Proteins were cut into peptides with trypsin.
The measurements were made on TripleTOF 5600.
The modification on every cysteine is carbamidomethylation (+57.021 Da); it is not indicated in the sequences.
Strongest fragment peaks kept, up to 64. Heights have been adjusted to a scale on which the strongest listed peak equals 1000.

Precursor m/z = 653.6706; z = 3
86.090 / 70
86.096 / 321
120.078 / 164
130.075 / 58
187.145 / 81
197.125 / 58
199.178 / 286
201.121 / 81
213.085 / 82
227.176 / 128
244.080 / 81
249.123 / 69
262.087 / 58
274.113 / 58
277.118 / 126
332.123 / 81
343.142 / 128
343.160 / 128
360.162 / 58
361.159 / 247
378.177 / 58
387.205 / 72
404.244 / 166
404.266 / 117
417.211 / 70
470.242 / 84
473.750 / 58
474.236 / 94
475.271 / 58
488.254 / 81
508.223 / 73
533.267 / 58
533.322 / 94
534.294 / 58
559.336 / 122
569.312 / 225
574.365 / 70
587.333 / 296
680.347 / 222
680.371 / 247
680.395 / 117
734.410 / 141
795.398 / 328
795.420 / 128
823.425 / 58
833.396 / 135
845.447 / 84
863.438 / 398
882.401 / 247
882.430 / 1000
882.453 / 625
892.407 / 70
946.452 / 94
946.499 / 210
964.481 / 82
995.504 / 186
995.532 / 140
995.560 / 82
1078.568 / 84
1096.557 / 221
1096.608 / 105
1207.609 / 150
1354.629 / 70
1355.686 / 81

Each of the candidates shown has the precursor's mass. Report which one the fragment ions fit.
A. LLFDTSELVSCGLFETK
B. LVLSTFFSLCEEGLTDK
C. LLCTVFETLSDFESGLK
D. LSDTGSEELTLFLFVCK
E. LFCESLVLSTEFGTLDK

Final answer: C, LLCTVFETLSDFESGLK. b and y ions that find a matching peak: 1 for A, 0 for B, 12 for C, 1 for D and 1 for E.

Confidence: 0.99
Marked peaks: 86.096 = imm. L/I, 199.178 = a2, 227.176 = b2, 249.123 = internal FE-CO, 262.087 = internal CT, 277.118 = internal FE, 387.205 = b3, 404.244 = y4, 470.242 = b4-H2O, 488.254 = b4, 508.223 = internal CTVF, 569.312 = b5-H2O, 587.333 = b5, 680.371 = y6, 795.398 = y7, 863.438 = b7, 882.430 = y8, 946.452 = b8-H2O, 964.481 = b8, 995.504 = y9, 1096.557 = y10, 1354.629 = y12-H2O